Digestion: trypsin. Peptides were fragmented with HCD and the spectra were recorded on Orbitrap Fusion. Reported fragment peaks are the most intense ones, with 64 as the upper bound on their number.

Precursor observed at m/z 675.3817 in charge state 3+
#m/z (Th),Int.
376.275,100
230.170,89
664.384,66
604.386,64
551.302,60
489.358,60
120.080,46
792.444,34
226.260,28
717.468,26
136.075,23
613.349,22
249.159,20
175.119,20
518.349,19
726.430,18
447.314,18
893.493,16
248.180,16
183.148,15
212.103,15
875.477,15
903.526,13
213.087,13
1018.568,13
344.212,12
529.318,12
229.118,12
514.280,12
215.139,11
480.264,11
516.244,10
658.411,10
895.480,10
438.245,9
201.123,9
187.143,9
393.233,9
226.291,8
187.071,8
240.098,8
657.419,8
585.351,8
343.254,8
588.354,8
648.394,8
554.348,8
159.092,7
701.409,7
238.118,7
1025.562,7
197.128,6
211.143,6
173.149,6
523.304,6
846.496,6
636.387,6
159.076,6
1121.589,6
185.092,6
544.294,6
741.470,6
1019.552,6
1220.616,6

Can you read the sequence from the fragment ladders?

The precursor m/z of 675.3817 at charge 3+ translates to a neutral mass of 2023.123 Da.

y series | from C-terminus | start H2O + H+ (19.018):
y1 376.275: +357.257 = K(+229.16)
y2 489.358: +113.083 = L/I
y3 604.386: +115.028 = D
y4 717.468: +113.082 = L/I
y6 903.526: +186.058 = a gap that may be A + D, or E + G (this step gives no order)
y7 1018.568: +115.042 = D
Gap between the last y ion and the whole peptide (MH+): 1005.56 = unidentified residues

b series, N-terminal residue first, counted from a proton (1.007):
b1 393.233: +392.226 = Y with the terminal +229.16
b2 480.264: +87.031 = S
b3 551.302: +71.038 = A
b4 664.384: +113.082 = L/I
b5 792.444: +128.060 = Q
b6 893.493: +101.049 = T

Across the two ladders, b 893.493 to the complement of y 1018.568: 113.08 = L/I

So far the sequence reads (tmt)-YSALQTLD(186.058 Da)LDLK(tmt), with masses in place of the unread parts. L = Leu or Ile.

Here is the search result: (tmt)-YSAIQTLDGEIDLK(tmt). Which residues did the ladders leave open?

Gap 186.058 -> GE (186.064)
The whole peptide comes to 2023.124 Da, against 2023.123 measured.

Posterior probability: 99%
Labelled peaks:
376.275 → y1
230.170 → intact tag
664.384 → b4
604.386 → y3
551.302 → b3
489.358 → y2
792.444 → b5
717.468 → y4
136.075 → Imm-Y
893.493 → b6
875.477 → b6-H2O
903.526 → y6
1018.568 → y7
229.118 → internal-LD
215.139 → internal-TL
480.264 → b2
201.123 → internal-LD-CO
187.143 → internal-TL-CO
393.233 → b1
187.071 → internal-GE
197.128 → internal-TL-H2O
523.304 → a3
636.387 → a4
159.076 → internal-SA